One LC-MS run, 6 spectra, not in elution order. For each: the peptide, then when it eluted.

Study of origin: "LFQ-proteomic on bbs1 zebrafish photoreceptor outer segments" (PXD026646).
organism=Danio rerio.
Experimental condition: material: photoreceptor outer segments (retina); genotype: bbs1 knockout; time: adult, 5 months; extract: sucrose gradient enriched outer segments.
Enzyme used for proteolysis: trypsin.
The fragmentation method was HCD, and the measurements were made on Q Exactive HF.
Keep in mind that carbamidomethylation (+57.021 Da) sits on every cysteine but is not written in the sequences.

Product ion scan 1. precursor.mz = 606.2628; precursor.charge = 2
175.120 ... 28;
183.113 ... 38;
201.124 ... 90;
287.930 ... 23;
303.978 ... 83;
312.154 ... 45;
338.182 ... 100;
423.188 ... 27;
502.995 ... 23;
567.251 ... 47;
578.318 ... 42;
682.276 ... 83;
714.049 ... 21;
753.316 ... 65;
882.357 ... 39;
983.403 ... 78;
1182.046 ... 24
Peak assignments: 175.120 is y1, 338.182 is y2, 567.251 is y5, 682.276 is y6, 753.316 is y7, 882.357 is y8, 983.403 is y9, 312.154 is b3-H2O, 201.124 is a2
Ranking:
#1 EVTEADGGDYR (99%)
tR = 21.8 min

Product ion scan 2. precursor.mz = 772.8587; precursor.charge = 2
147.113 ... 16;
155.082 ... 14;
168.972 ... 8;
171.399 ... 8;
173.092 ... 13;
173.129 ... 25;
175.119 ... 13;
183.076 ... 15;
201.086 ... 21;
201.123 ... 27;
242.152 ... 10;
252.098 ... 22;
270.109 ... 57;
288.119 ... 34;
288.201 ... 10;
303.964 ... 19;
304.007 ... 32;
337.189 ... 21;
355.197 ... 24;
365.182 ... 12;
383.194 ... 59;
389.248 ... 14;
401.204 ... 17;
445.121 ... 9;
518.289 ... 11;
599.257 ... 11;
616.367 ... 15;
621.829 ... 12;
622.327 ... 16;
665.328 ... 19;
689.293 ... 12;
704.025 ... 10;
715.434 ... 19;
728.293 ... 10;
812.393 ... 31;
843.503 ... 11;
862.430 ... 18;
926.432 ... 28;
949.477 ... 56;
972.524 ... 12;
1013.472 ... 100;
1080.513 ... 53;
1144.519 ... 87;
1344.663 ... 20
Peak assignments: 175.119 is y1, 288.201 is y2, 389.248 is y3, 518.289 is y4, 665.328 is y5, 812.393 is y6, 926.432 is y7, 1013.472 is y8, 1144.519 is y9, 201.086 is b2, 288.119 is b3, 401.204 is b4, 949.477 is y8-CH4SO, 1080.513 is y9-CH4SO, 183.076 is b2-H2O, 270.109 is b3-H2O, 383.194 is b4-H2O, 173.092 is a2, 173.129 is int(SI-CO), 201.123 is int(SI)
Ranking:
#1 EASIMSNFM(ox)ETLR (99%)
tR = 79.1 min

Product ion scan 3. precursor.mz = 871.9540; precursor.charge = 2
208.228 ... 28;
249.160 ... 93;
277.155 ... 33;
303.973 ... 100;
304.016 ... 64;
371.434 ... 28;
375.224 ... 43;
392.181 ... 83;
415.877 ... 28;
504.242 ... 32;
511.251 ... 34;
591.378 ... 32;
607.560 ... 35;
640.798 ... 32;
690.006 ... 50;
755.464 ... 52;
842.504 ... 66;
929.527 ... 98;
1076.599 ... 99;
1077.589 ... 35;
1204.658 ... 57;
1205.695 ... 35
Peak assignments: 375.224 is y3, 755.464 is y7, 842.504 is y8, 929.527 is y9, 1076.599 is y10, 1204.658 is y11, 277.155 is b2, 392.181 is b3, 249.160 is a2
Ranking:
#1 IYDFQFSSPALVVEK (99%)
tR = 92.8 min

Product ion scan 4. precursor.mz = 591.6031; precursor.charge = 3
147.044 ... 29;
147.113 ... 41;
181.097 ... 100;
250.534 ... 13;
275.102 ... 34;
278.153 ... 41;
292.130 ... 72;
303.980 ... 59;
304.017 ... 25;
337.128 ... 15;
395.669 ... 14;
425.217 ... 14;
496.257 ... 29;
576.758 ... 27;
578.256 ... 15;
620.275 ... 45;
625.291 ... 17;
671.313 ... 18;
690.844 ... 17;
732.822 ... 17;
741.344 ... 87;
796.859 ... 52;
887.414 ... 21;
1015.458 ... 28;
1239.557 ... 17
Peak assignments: 147.113 is y1, 278.153 is y2, 425.217 is y3, 496.257 is y4, 625.291 is y5, 1015.458 is y8, 576.758 is y9²⁺, 1239.557 is y10, 620.275 is y10²⁺, 741.344 is y12²⁺, 292.130 is b2, 732.822 is y12-NH3²⁺, 796.859 is y13-NH3²⁺, 275.102 is b2-NH3
Ranking:
#1 YQLESHENFEAFMK (99%)
tR = 70.2 min

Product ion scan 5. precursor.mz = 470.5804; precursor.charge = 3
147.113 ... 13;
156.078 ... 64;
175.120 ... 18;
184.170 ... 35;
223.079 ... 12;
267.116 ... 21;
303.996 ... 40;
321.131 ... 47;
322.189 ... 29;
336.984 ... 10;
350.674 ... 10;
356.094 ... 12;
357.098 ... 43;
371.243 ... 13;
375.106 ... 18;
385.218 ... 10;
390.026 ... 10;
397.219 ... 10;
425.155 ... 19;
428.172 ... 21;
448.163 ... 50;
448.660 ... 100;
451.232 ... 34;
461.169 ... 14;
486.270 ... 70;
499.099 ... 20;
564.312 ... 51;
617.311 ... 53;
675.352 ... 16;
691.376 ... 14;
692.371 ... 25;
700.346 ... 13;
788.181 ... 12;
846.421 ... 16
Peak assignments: 175.120 is y1, 322.189 is y2, 451.232 is y3, 564.312 is y4, 692.371 is y5, 397.219 is y6²⁺, 371.243 is b3, 486.270 is b4, 617.311 is b5, 846.421 is b7, 675.352 is y5-NH3, 700.346 is b6-H2O, 350.674 is b6-H2O²⁺
Ranking:
#1 RTLDMTQIEFR (99%)
tR = 63.4 min

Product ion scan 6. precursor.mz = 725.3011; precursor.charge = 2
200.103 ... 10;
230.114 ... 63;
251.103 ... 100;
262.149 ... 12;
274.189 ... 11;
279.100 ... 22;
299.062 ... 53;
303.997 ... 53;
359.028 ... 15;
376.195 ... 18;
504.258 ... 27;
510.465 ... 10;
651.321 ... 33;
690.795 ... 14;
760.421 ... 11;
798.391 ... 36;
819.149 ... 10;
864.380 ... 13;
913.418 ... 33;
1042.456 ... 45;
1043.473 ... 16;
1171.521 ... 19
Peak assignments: 262.149 is y2, 376.195 is y3, 504.258 is y4, 651.321 is y5, 798.391 is y6, 913.418 is y7, 1042.456 is y8, 1171.521 is y9, 279.100 is b2, 251.103 is a2
Ranking:
#1 DYEEDFFQNSR (99%)
tR = 63.1 min